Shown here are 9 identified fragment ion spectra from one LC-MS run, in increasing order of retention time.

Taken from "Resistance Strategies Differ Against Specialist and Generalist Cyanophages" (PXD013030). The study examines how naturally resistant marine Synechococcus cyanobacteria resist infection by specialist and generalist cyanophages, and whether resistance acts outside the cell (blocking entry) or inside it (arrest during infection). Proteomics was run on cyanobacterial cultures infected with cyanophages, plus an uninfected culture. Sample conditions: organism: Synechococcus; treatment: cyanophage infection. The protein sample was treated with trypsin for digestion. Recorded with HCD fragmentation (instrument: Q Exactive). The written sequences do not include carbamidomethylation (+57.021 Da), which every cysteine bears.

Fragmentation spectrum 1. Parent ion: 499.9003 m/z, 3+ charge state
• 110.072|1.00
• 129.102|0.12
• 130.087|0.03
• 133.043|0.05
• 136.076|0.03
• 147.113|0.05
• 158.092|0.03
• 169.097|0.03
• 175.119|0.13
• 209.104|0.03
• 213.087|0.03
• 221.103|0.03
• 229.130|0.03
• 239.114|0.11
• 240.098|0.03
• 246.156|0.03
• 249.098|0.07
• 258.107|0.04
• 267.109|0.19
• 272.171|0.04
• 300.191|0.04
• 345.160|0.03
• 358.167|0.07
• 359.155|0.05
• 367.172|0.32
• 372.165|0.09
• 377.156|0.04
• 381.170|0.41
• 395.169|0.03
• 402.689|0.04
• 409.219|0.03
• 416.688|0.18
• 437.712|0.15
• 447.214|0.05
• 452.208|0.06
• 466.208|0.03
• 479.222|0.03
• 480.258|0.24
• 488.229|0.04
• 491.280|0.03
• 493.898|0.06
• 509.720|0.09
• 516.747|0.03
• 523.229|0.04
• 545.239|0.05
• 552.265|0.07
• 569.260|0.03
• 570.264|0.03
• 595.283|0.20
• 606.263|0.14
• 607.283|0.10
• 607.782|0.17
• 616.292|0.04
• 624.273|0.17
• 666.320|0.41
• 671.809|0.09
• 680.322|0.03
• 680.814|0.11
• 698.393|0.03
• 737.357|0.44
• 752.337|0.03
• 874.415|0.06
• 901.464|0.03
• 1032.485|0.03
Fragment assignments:
110.072 → immonium H
737.357 → y7
381.170 → b7^2
666.320 → y6
367.172 → a3
480.258 → y4
595.283 → y5
267.109 → b2
416.688 → b8^2
624.273 → b6
607.782 → y12-NH3^2
437.712 → y8^2
606.263 → b6-H2O
175.119 → y1
239.114 → a2
680.814 → y13^2
607.283 → y12-H2O^2
671.809 → y13-H2O^2
372.165 → b7-H2O^2
509.720 → b10^2
552.265 → y11^2
249.098 → b2-H2O
874.415 → y8
452.208 → b9^2
493.898 → prec-H2O^3
545.239 → b11^2
616.292 → y12^2
258.107 → EQ internal
523.229 → b5
377.156 → b3-H2O
395.169 → b3
158.092 → y1-NH3
136.076 → immonium Y
209.104 → HA internal
409.219 → y3
229.130 → y2-NH3
246.156 → y2
466.208 → b4
516.747 → y10^2
240.098 → EQ-H2O internal
1032.485 → y10
Plausible peptides:
1) HEQAGTHAADAYAR [confident]
Modified residues: none | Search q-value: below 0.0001 | Observed mass: 1496.679 Da | Residues whose order the peaks leave open: none

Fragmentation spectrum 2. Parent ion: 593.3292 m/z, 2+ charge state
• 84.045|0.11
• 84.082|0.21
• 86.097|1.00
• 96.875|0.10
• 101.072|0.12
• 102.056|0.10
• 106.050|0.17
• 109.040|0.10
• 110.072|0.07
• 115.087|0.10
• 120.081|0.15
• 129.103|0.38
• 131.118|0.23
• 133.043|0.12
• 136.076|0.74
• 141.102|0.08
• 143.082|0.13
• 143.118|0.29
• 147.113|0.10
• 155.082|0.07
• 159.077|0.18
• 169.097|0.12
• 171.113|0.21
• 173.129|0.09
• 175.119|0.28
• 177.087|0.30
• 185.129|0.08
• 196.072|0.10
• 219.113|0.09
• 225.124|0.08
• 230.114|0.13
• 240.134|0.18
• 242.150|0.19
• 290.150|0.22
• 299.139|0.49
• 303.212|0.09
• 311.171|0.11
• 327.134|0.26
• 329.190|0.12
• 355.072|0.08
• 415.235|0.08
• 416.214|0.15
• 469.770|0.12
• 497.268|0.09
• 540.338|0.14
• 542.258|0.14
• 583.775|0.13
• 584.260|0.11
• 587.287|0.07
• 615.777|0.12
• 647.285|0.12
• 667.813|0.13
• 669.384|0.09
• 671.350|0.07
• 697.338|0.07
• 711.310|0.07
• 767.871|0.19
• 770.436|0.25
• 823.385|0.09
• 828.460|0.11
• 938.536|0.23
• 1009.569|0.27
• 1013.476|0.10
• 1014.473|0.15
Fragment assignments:
86.097 → immonium L/I
177.087 → y2
1009.569 → b10
770.436 → b7
938.536 → b9
84.082 → immonium K-NH3
240.134 → b2-H2O
159.077 → y2-H2O
106.050 → y1
416.214 → y5
230.114 → y3-H2O
101.072 → immonium Q
469.770 → b9^2
311.171 → PAAA internal
84.045 → immonium E-H2O
102.056 → immonium E
669.384 → b6
Plausible peptides:
1) KEIGLQTPAAAS [probable]
Modified residues: none | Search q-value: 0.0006 | Observed mass: 1184.644 Da | Residues whose order the peaks leave open: K1-Q6, P8-A9

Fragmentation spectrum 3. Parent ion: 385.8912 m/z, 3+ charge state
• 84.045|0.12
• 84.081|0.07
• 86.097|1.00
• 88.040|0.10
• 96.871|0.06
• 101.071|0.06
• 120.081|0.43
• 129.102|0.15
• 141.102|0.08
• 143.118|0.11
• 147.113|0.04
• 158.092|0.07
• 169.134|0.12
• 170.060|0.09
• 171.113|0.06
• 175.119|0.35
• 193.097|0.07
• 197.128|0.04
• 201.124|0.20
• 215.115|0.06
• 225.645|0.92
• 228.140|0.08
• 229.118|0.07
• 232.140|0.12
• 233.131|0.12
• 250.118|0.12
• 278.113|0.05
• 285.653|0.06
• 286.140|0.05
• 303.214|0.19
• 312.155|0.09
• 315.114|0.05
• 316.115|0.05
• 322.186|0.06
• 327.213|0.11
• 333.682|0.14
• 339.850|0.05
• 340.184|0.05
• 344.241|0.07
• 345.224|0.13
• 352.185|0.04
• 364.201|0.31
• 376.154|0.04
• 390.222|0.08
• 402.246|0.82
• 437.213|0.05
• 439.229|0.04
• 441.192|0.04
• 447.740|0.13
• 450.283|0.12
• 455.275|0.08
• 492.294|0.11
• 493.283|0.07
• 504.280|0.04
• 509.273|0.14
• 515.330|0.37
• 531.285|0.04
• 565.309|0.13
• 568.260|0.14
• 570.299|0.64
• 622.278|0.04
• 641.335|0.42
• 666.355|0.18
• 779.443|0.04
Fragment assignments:
86.097 → immonium L/I
402.246 → y4
570.299 → b5
641.335 → b6
515.330 → y5
175.119 → y1
345.224 → y3
232.140 → y2
84.045 → immonium Q-NH3
143.118 → GL-CO internal
327.213 → b3
88.040 → immonium D
455.275 → b4
228.140 → b4^2
158.092 → y1-NH3
171.113 → GL internal
215.115 → y2-NH3
285.653 → b5^2
101.071 → immonium Q
Plausible peptides:
1) RGLQDALGLGR [confident]
Modified residues: none | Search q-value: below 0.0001 | Observed mass: 1154.652 Da | Residues whose order the peaks leave open: R1-L3

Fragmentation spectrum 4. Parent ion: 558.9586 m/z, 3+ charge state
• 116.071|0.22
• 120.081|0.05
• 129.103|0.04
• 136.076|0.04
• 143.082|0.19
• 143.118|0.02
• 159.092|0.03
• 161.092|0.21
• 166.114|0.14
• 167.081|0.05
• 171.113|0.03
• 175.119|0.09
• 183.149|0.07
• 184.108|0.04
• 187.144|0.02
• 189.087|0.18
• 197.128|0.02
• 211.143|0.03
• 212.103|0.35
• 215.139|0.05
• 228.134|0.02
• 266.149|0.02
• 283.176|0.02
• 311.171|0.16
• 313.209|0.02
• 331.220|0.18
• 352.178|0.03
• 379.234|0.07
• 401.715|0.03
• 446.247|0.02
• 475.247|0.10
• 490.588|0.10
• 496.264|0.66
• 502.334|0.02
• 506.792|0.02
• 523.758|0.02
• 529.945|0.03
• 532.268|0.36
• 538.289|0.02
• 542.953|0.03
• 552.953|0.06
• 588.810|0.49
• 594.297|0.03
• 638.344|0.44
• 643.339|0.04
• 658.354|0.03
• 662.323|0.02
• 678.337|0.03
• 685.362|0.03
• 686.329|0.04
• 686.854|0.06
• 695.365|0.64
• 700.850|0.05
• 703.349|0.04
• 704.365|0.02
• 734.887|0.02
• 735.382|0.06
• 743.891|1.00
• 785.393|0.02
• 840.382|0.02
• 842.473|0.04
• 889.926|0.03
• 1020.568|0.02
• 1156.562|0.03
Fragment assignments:
743.891 → y13^2
496.264 → y13^3
695.365 → y12^2
588.810 → y10^2
638.344 → y11^2
532.268 → y9^2
212.103 → PN internal
161.092 → a2
331.220 → y2
189.087 → b2
311.171 → PNV internal
166.114 → y2^2
475.247 → y8^2
175.119 → y1
735.382 → y13-NH3^2
686.854 → y12-NH3^2
552.953 → prec-H2O^3
120.081 → immonium F
184.108 → PN-CO internal
703.349 → y6
685.362 → PNVINF internal
529.945 → y14^3
352.178 → y6^2
401.715 → y7^2
523.758 → y9-NH3^2
734.887 → y13-H2O^2
446.247 → y3
313.209 → y2-H2O
785.393 → y7-NH3
228.134 → IN internal
Plausible peptides:
1) STPNVINFVGAEDRR [confident]
Modified residues: none | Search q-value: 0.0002 | Observed mass: 1673.854 Da | Residues whose order the peaks leave open: G10-E12

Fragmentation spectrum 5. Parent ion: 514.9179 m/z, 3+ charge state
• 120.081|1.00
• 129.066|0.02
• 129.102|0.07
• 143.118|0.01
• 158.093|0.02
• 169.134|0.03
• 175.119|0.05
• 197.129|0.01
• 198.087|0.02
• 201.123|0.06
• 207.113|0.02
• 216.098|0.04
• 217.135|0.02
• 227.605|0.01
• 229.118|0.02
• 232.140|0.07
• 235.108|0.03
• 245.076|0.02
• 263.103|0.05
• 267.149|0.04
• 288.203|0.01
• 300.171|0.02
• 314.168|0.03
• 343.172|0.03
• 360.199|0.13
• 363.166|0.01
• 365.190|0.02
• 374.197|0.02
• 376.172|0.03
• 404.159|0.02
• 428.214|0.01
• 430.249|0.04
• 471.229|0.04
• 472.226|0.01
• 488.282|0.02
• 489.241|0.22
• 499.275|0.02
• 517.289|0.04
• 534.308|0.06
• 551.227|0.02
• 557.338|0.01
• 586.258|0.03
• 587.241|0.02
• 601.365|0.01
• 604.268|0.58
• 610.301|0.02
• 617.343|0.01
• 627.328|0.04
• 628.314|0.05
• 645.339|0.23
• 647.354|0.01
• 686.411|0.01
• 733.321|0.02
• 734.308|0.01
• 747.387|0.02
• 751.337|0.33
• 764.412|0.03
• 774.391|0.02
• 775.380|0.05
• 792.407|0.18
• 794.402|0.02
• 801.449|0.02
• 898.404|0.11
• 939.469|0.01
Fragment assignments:
120.081 → immonium F
604.268 → y5
751.337 → y6
645.339 → b6
489.241 → y4
792.407 → b7
360.199 → y3
898.404 → y7
232.140 → y2
775.380 → b7-NH3
175.119 → y1
628.314 → b6-NH3
263.103 → FD internal
430.249 → b4
471.229 → y4-H2O
216.098 → SQ internal
627.328 → b6-H2O
764.412 → a7
314.168 → b6-H2O^2
343.172 → y3-NH3
376.172 → y6^2
586.258 → y5-H2O
235.108 → FD-CO internal
404.159 → GMSQ internal
587.241 → y5-NH3
198.087 → SQ-H2O internal
733.321 → y6-H2O
499.275 → b5-H2O
245.076 → DE internal
774.391 → b7-H2O
207.113 → b4-NH3^2
158.093 → y1-NH3
734.308 → y6-NH3
617.343 → a6
939.469 → b8
363.166 → SQF internal
Plausible peptides:
1) KLGMSQFFDEQGR [confident]
Modified residues: none | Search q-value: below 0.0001 | Observed mass: 1541.732 Da | Residues whose order the peaks leave open: K1-M4, S5-Q6

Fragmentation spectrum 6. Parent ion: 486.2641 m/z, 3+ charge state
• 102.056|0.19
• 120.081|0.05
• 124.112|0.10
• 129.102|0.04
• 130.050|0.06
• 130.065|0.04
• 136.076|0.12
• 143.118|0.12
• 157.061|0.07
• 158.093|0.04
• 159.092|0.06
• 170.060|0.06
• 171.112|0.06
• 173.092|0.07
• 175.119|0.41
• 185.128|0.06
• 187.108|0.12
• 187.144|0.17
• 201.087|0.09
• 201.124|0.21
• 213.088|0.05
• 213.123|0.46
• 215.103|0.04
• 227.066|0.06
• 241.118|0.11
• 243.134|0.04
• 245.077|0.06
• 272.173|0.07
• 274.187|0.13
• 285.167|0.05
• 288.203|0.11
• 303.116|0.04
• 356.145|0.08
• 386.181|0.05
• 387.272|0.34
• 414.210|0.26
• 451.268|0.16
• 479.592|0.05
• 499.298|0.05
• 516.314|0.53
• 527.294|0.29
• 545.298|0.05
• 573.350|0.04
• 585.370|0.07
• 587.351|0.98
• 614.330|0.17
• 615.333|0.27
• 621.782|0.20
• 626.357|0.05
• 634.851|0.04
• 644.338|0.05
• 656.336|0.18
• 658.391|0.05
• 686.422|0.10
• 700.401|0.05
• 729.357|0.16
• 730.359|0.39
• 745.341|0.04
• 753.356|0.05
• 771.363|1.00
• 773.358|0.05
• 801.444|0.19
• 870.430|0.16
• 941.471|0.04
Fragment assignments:
771.363 → b6
587.351 → y5
516.314 → y4
175.119 → y1
387.272 → y3
527.294 → b4
414.210 → b3
801.444 → y7
102.056 → immonium E
656.336 → b5
870.430 → b7
274.187 → y2
143.118 → VA-CO internal
187.108 → DV-CO internal
686.422 → y6
201.087 → AE internal
173.092 → AE-CO internal
245.077 → ED internal
227.066 → ED-H2O internal
171.112 → VA internal
285.167 → b2
386.181 → b6^2
753.356 → b6-H2O
499.298 → a4
158.093 → y1-NH3
941.471 → b8
215.103 → DV internal
243.134 → EL internal
Plausible peptides:
1) RQELEDVAELVR [confident]
Modified residues: none | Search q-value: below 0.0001 | Observed mass: 1455.770 Da | Residues whose order the peaks leave open: R1-Q2

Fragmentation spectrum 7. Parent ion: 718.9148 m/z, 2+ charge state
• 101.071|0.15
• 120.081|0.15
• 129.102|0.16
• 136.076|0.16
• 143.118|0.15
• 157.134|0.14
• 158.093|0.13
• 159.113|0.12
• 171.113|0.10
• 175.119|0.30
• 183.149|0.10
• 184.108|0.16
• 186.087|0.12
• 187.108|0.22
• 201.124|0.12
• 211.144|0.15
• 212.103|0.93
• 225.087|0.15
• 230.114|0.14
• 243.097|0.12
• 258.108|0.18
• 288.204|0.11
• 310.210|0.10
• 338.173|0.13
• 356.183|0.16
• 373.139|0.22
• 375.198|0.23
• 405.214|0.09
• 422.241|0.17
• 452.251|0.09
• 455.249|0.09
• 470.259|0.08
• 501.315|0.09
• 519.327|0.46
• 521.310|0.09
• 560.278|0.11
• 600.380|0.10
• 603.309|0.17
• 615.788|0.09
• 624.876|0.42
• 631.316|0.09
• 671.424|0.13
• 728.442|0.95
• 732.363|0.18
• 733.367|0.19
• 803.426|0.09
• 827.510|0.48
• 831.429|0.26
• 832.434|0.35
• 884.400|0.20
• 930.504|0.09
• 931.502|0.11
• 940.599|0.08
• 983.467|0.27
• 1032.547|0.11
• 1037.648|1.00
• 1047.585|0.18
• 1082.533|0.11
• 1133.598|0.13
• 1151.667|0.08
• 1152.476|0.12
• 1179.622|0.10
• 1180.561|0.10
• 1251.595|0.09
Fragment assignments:
1037.648 → y10
728.442 → y7
827.510 → y8
519.327 → y10^2
624.876 → y12^2
175.119 → y1
422.241 → PNPL internal
671.424 → y6
158.093 → y1-NH3
600.380 → y5
310.210 → PLV internal
521.310 → PNPLV internal
501.315 → y4
940.599 → y9
Plausible peptides:
1) TSPNPLVGAVVLNR [confident]
Modified residues: none | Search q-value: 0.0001 | Observed mass: 1435.815 Da | Residues whose order the peaks leave open: T1-S2, P3-N4, V11-N13

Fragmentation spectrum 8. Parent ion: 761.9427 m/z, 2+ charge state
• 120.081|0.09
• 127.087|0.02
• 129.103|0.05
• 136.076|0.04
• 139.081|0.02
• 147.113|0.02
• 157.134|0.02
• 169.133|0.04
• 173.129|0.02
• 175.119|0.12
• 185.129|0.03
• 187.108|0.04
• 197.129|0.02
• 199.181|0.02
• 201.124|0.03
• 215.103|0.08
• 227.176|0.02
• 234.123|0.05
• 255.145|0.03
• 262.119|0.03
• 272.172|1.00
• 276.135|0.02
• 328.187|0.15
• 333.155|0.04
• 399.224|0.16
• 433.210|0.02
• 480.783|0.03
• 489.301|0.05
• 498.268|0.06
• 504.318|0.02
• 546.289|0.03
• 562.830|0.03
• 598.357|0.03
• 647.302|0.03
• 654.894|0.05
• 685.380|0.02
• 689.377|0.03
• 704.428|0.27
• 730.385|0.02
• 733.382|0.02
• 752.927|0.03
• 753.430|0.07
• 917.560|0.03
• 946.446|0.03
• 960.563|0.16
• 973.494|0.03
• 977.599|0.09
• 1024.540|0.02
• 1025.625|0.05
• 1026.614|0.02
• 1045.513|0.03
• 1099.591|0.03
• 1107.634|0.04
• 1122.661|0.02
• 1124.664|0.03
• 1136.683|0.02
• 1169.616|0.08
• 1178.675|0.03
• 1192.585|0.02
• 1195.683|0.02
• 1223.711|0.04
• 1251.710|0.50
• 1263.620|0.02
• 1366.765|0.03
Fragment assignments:
272.172 → y2
1251.710 → b11
704.428 → y12^2
399.224 → b4
960.563 → y8-NH3
328.187 → b3
175.119 → y1
977.599 → y8
120.081 → immonium F
215.103 → b2
753.430 → prec-NH3^2
498.268 → y4
1025.625 → b9
489.301 → y8^2
654.894 → y11^2
187.108 → a2
1223.711 → a11
1107.634 → y9-NH3
255.145 → y2-NH3
1124.664 → y9
546.289 → b5
1178.675 → y10-NH3
752.927 → prec-H2O^2
185.129 → IA internal
562.830 → y9^2
480.783 → y8-NH3^2
598.357 → y10^2
157.134 → IA-CO internal
227.176 → LL internal
1195.683 → y10
1122.661 → b10
199.181 → LL-CO internal
Plausible peptides:
1) DVIAFPLLRPEPR [confident]
Modified residues: none | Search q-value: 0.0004 | Observed mass: 1521.871 Da | Residues whose order the peaks leave open: P6-R9

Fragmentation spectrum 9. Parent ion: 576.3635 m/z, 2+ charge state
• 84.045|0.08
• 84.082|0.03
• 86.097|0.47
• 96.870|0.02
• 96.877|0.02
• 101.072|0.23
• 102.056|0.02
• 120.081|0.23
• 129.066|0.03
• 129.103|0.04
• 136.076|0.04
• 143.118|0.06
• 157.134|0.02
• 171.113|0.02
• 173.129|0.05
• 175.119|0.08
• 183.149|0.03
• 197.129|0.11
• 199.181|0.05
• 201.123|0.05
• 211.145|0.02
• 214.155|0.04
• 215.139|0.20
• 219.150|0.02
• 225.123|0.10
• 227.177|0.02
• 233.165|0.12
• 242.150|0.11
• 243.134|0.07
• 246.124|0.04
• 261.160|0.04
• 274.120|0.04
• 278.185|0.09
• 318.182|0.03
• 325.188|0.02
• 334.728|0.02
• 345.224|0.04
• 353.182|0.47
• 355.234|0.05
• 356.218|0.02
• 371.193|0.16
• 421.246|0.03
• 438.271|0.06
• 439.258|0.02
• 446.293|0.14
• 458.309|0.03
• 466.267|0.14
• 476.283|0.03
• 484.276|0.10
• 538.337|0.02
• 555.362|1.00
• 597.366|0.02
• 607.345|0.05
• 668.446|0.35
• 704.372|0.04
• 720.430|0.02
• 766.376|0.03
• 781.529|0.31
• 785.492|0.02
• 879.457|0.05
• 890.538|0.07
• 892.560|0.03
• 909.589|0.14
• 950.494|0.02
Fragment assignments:
555.362 → y5
86.097 → immonium L/I
353.182 → b3-H2O
668.446 → y6
781.529 → y7
101.072 → immonium Q
215.139 → a2
371.193 → b3
909.589 → y8
466.267 → b4-H2O
242.150 → LQ internal
225.123 → b2-H2O
484.276 → b4
278.185 → y5^2
175.119 → y1
84.045 → immonium E-H2O
243.134 → b2
143.118 → LG-CO internal
199.181 → LL-CO internal
355.234 → LQL internal
345.224 → y3
214.155 → LQ-CO internal
892.560 → y8-NH3
183.149 → LP-CO internal
458.309 → y4
171.113 → LG internal
538.337 → y5-NH3
102.056 → a1
597.366 → b5
211.145 → LP internal
334.728 → y6^2
227.177 → LL internal
Plausible peptides:
1) ELQLLPLGIR [confident]
Modified residues: none | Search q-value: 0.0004 | Observed mass: 1150.712 Da | Residues whose order the peaks leave open: E1-L2, G8-I9